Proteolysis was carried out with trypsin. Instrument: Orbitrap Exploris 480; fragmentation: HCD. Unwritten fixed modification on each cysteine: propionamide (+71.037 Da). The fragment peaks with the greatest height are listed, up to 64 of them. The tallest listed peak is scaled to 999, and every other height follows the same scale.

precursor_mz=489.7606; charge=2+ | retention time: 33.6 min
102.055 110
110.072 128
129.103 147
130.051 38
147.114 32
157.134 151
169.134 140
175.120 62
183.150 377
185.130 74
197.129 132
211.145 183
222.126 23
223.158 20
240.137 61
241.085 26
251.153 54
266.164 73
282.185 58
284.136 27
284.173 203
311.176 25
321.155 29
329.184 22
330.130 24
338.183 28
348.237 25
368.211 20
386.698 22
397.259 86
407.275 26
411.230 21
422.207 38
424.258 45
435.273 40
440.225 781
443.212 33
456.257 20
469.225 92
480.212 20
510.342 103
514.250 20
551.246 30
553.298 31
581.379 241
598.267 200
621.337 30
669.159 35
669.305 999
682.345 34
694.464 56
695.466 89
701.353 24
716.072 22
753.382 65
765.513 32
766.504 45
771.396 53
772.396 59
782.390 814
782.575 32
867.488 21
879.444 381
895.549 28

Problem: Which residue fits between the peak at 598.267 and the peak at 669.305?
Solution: They sit 71.038 apart, and that matches alanine (A) (residue mass 71.037).

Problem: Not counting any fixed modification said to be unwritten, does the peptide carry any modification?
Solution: No modification to report.

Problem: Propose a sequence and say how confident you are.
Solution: VPLAEMYR (prob. 0.99)

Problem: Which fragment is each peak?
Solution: 102.055 (imm(E)), 157.134 (LA-CO internal), 169.134 (a2), 175.120 (y1), 183.150 (PL-CO internal), 185.130 (LA internal), 197.129 (b2), 211.145 (PL internal), 282.185 (PLA internal), 321.155 (y2-NH3), 338.183 (y2), 440.225 (y7++), 469.225 (y3), 598.267 (y4), 669.305 (y5), 782.390 (y6), 879.444 (y7)

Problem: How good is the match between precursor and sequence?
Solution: The error is +6.3 ppm, given a calculated m/z of 489.7575.

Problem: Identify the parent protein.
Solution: Elongation factor G (SAMN02745219_00901, A0A1M6DGA6, Desulfofundulus thermosubterraneus), residues 621 to 628 (shared; other genes: 1).

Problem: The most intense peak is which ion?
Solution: Identity of m/z 669.305: y5 - the last 5 residues (AEMYR), charge 1+.

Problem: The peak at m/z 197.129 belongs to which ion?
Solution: The peak at m/z 197.129 is the ion b2, which here means the first 2 residues (VP), charge 1+.